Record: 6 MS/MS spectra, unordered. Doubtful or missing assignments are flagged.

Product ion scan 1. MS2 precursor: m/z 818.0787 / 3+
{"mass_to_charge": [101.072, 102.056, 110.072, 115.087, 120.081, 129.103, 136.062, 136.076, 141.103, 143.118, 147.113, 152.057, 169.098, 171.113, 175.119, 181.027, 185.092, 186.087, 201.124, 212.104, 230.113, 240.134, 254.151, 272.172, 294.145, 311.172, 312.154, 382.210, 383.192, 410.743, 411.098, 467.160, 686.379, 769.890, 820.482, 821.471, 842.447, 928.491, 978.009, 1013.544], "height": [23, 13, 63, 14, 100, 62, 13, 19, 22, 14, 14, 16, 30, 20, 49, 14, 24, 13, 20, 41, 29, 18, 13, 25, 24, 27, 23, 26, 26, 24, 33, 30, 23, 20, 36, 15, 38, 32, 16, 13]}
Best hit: QTVAVTAPSQPPHHT(+79.97)PPRPTPR (medium); else QTVAVTAPS(+79.97)QPPHHTPPRPTPR (very low)
Peak assignments (first sequence):
| m/z | ion |
|---|---|
| 101.072 | a1 |
| 110.072 | Imm-H |
| 141.103 | int(AP-CO) |
| 143.118 | int(VA-CO) |
| 169.098 | int(AP) |
| 171.113 | int(VA) |
| 175.119 | y1 |
| 185.092 | int(PS) |
| 201.124 | int(TV) |
| 212.104 | b2-H2O |
| 230.113 | b2 |
| 272.172 | y2 |
| 311.172 | b3-H2O |
| 312.154 | b3-NH3 |
| 382.210 | b4-H2O |
| 383.192 | b4-NH3 |
| 410.743 | y7^2 |
| 686.379 | y12-H3PO4^2 |
| 820.482 | y7 |
| 842.447 | y15-H3PO4^2 |
| 928.491 | y17-H3PO4^2 |
| 1013.544 | y19-H3PO4^2 |

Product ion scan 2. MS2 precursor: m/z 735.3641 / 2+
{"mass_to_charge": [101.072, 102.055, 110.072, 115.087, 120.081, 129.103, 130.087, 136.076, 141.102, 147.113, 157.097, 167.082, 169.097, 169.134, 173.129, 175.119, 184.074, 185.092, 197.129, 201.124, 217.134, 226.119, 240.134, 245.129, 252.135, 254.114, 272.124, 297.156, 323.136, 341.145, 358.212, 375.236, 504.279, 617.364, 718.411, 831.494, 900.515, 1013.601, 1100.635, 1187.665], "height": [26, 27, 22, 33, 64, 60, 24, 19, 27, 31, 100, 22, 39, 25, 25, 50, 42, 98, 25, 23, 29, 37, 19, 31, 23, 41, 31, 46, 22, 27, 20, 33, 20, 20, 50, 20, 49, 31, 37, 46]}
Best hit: SPSSLS(+79.97)LTLESLR (high)
Bonds covered: 8 of 12
Peak assignments:
| m/z | ion |
|---|---|
| 102.055 | Imm-E |
| 157.097 | a2 |
| 167.082 | b2-H2O |
| 173.129 | int(SL-CO) |
| 175.119 | y1 |
| 185.092 | b2 |
| 201.124 | int(SL) |
| 254.114 | b3-H2O |
| 272.124 | b3 |
| 341.145 | b4-H2O |
| 358.212 | y3-NH3 |
| 375.236 | y3 |
| 504.279 | y4 |
| 617.364 | y5 |
| 718.411 | y6 |
| 831.494 | y7 |
| 900.515 | y8-H3PO4 |
| 1013.601 | y9-H3PO4 |
| 1100.635 | y10-H3PO4 |
| 1187.665 | y11-H3PO4 |

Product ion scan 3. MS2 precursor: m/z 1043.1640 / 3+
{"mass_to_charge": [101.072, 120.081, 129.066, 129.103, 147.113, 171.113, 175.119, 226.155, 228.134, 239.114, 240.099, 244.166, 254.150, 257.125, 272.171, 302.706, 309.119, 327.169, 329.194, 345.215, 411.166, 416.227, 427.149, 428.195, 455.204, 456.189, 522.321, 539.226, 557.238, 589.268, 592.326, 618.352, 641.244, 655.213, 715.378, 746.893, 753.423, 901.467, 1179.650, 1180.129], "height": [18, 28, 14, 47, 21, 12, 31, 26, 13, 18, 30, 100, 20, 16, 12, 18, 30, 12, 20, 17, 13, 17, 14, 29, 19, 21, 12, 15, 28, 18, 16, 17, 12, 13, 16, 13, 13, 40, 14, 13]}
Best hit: QQS(+79.97)FTPTAGIELAIPSRPAT(+79.97)PADATTTPK (very low); else QQS(+79.97)FTPTAGIELAIPS(+79.97)RPATPADATTTPK (very low); else QQSFT(+79.97)PTAGIELAIPSRPAT(+79.97)PADATTTPK (very low); else QQSFT(+79.97)PTAGIELAIPS(+79.97)RPATPADATTTPK (very low)
Peak assignments (first sequence):
| m/z | ion |
|---|---|
| 101.072 | a1 |
| 120.081 | Imm-F |
| 129.066 | int(AG) |
| 129.103 | y1-H2O |
| 147.113 | y1 |
| 171.113 | int(GI) |
| 226.155 | y2-H2O |
| 239.114 | b2-H2O |
| 240.099 | b2-NH3 |
| 244.166 | y2 |
| 257.125 | b2 |
| 327.169 | int(PTAG) |
| 345.215 | y3 |
| 618.352 | y6 |
| 655.213 | b5-NH3 |
| 746.893 | y15-H3PO4^2 |
| 901.467 | y9 |
| 1179.650 | y24-H3PO4^2 |

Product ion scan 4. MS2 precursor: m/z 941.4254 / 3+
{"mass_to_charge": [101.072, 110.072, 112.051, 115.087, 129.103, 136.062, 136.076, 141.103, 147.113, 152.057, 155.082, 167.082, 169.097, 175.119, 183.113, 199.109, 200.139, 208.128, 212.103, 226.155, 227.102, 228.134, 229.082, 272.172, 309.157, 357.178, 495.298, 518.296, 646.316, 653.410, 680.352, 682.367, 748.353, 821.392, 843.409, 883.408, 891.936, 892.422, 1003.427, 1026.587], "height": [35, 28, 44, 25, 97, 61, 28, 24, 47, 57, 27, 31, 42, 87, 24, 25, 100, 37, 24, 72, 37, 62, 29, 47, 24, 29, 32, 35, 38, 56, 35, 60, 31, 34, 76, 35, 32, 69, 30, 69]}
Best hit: (+42.01)-ADT(+79.97)PKS(+79.97)GQSEEHQAKPVVVDEAGLK (very low); else (+42.01)-ADT(+79.97)PKSGQS(+79.97)EEHQAKPVVVDEAGLK (very low); else (+42.01)-ADTPKS(+79.97)GQS(+79.97)EEHQAKPVVVDEAGLK (very low)
Peak assignments (first sequence):
| m/z | ion |
|---|---|
| 101.072 | Imm-Q |
| 110.072 | Imm-H |
| 129.103 | y1-H2O |
| 147.113 | y1 |
| 229.082 | b2 |
| 1026.587 | y10 |

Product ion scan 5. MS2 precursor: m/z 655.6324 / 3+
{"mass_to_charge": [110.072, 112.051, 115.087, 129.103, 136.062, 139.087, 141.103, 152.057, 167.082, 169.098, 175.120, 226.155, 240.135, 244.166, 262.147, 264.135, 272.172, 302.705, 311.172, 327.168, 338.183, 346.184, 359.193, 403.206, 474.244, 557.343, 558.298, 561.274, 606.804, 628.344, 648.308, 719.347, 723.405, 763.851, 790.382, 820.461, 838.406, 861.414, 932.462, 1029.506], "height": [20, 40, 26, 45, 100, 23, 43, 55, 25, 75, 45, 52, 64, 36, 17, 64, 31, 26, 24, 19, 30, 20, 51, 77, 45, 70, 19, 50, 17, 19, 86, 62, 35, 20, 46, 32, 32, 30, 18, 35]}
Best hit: SGSIS(+79.97)GPAAGAPAAAASSAGGGGR (very low); else SGS(+79.97)ISGPAAGAPAAAASSAGGGGR (very low); else S(+79.97)GSISGPAAGAPAAAASSAGGGGR (very low)
Peak assignments (first sequence):
| m/z | ion |
|---|---|
| 175.120 | y1 |
| 240.135 | int(PAA) |
| 311.172 | int(APAA) |
| 327.168 | b4-H2O |
| 346.184 | y4 |
| 403.206 | y5 |
| 474.244 | y6 |
| 561.274 | y7 |
| 648.308 | y8 |
| 719.347 | y9 |
| 790.382 | y10 |
| 838.406 | b11-H3PO4 |
| 861.414 | y11 |
| 932.462 | y12 |
| 1029.506 | y13 |

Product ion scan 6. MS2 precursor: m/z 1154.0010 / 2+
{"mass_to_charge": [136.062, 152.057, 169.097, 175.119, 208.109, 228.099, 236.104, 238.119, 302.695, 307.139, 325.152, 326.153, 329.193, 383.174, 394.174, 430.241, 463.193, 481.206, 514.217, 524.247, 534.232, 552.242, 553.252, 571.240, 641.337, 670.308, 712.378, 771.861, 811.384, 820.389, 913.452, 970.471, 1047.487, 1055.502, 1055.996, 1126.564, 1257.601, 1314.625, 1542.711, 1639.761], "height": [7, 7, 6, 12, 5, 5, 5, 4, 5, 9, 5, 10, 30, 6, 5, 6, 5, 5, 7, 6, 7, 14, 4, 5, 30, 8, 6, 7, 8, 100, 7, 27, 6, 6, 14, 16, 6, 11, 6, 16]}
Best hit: SSASS(+79.97)PAPPMGMGVGGGSAPNTPGR (low); else SSAS(+79.97)SPAPPMGMGVGGGSAPNTPGR (very low); else S(+79.97)SASSPAPPMGMGVGGGSAPNTPGR (very low); else SS(+79.97)ASSPAPPMGMGVGGGSAPNTPGR (very low)
Peak assignments (first sequence):
| m/z | ion |
|---|---|
| 169.097 | int(PA) |
| 175.119 | y1 |
| 228.099 | b3-H2O |
| 326.153 | int(PPM) |
| 329.193 | y3 |
| 383.174 | int(PPMG) |
| 430.241 | y4 |
| 514.217 | int(PPMGM) |
| 571.240 | int(PPMGMG) |
| 641.337 | y6 |
| 712.378 | y7 |
| 771.861 | y17^2 |
| 811.384 | y18-H2O^2 |
| 820.389 | y18^2 |
| 913.452 | y10 |
| 970.471 | y11 |
| 1126.564 | y13 |
| 1257.601 | y14 |
| 1314.625 | y15 |
| 1542.711 | y17 |
| 1639.761 | y18 |

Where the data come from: Organism(s): Neurospora crassa. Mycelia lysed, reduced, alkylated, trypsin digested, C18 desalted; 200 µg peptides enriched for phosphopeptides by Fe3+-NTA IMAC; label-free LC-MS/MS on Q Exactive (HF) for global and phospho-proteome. For digestion, trypsin was used.